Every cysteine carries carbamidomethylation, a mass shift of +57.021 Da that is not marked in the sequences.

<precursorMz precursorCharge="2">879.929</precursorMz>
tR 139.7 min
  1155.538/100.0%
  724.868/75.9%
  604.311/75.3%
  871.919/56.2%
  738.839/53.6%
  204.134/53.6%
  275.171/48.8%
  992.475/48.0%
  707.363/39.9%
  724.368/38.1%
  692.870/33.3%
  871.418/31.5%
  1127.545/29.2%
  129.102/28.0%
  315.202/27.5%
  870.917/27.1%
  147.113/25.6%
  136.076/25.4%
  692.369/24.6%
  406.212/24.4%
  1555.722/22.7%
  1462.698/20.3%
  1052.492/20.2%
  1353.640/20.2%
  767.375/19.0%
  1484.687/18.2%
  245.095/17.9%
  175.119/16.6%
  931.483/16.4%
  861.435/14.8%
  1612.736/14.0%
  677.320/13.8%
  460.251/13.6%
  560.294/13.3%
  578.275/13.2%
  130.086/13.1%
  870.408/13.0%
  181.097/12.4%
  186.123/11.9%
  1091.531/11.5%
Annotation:
147.113 y_1 +K
204.134 y_2 +G
275.171 y_3 +A
406.212 y_4 +M
604.311 y_6 +PT
767.375 y_7 +Y
1052.492 y_10 +PGM
560.294 b_4
707.363 b_5 +F
861.435 b_7 +PG
992.475 b_8 +M
1155.538 b_9 +Y
578.275 b_9++
1353.640 b_11 +PT
677.320 b_11++
1484.687 b_12 +M
1555.722 b_13 +A
1612.736 b_14 +G
129.102 y_1-H2O
130.086 y_1-NH3
186.123 y_2-H2O
1127.545 a_9
870.917 precursor-H2O++
871.418 precursor-NH3++
136.076 Imm-Y
871.919 precursor-NH3++ iso1
Putative peptide: RFQQFPGMYPTMAGK (prob. 0.99)
Modifications: none; Molecular formula: C80H119N21O20S2; Calculated monoisotopic mass: 1757.8382 Da; Explained intensity: 68%; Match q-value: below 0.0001; Order not fixed by the main ion series: R1-Q4, P6-G7, P10-T11

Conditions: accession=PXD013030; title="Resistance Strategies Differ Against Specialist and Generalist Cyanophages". Recorded for this sample: organism: Synechococcus; treatment: uninfected. Enzyme: trypsin. Instrument: Q Exactive (fragmentation by HCD).